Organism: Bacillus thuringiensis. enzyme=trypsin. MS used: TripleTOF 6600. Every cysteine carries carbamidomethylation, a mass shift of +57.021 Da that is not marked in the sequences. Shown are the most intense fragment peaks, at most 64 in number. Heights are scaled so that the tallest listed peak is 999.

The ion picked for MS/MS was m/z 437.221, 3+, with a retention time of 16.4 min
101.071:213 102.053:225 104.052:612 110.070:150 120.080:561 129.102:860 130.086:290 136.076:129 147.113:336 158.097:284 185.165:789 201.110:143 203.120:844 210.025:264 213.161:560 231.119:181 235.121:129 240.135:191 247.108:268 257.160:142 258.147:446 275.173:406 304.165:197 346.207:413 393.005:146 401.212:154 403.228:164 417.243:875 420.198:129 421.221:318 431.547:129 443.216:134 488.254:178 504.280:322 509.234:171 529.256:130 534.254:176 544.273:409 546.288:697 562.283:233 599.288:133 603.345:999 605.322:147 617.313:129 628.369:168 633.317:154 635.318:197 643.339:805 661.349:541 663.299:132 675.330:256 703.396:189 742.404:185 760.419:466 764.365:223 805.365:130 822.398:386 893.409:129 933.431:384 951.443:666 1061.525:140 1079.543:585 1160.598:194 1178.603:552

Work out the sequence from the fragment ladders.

Neutral precursor mass: 1308.641 Da, from m/z 437.221 at charge 3+.

Series: y; read from: C-terminus; start: water plus a proton (19.018):
y1 147.113: +128.095 = K
y2 275.173: +128.060 = Q
y3 346.207: +71.034 = A
y4 417.243: +71.036 = A
y5 546.288: +129.045 = E
y6 675.330: +129.042 = E
y7 822.398: +147.068 = F
y8 951.443: +129.045 = E
y9 1079.543: +128.100 = K
y10 1178.603: +99.060 = V
From: last y ion; to: whole peptide (MH+); difference: 131.05 = M

The b-ion series, read from the N-terminus, with a start of 1.007 (one proton):
b2 231.119: +230.112 = perhaps M + V (order unknown)
b4 488.254: +257.135 = perhaps A + W, or E + K, or R + T (order unknown)
b5 635.318: +147.064 = F
b6 764.365: +129.047 = E
b7 893.409: +129.044 = E

The sequence assigned to this spectrum is MVKEFEEAAQK, and its computed mass is 1308.638 Da.

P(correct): 99%
Peak annotations:
- 101.07: Imm-Q
- 104.05: Imm-M
- 120.08: Imm-F
- 129.10: y1-18
- 130.09: y1-17
- 147.11: y1
- 203.12: a2
- 231.12: b2
- 257.16: y2-18
- 258.15: y2-17
- 275.17: y2
- 346.21: y3
- 417.24: y4
- 431.55: p-17^3
- 488.25: b4
- 504.28: internal VKEF
- 509.23: b9-18^2
- 529.26: y5-17
- 534.25: internal KEFE
- 546.29: y5
- 617.31: b5-18
- 635.32: b5
- 675.33: y6
- 764.37: b6
- 805.37: y7-17
- 822.40: y7
- 893.41: b7
- 933.43: y8-18
- 951.44: y8
- 1061.53: y9-18
- 1079.54: y9
- 1160.60: y10-18
- 1178.60: y10